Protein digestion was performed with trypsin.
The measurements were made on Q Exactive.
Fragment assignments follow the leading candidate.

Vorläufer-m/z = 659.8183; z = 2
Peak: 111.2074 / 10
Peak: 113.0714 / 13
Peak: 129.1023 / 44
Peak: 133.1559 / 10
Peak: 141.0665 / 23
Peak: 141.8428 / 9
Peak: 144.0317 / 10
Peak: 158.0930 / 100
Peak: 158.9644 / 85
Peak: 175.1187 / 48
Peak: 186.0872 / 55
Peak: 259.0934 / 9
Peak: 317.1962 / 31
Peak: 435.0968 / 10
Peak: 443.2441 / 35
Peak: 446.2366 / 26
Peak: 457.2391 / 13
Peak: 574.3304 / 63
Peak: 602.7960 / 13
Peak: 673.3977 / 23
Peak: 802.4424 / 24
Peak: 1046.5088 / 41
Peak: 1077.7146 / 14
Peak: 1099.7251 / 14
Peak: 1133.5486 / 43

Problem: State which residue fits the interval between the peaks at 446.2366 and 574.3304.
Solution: Gap 128.0938: lysine (K), residue mass 128.0950.

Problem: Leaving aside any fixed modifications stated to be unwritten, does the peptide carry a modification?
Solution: No modifications to list.

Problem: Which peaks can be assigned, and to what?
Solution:
- 175.1187: y1
- 317.1962: y3
- 446.2366: y4
- 574.3304: y5
- 673.3977: y6
- 802.4424: y7
- 1046.5088: y9
- 1133.5486: y10
- 602.7960: y11++
- 186.0872: b2
- 457.2391: y8-H2O++
- 158.0930: a2
- 259.0934: internal EE

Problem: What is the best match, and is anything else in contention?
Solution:
#1 NASDEEVKEAAR - 0.99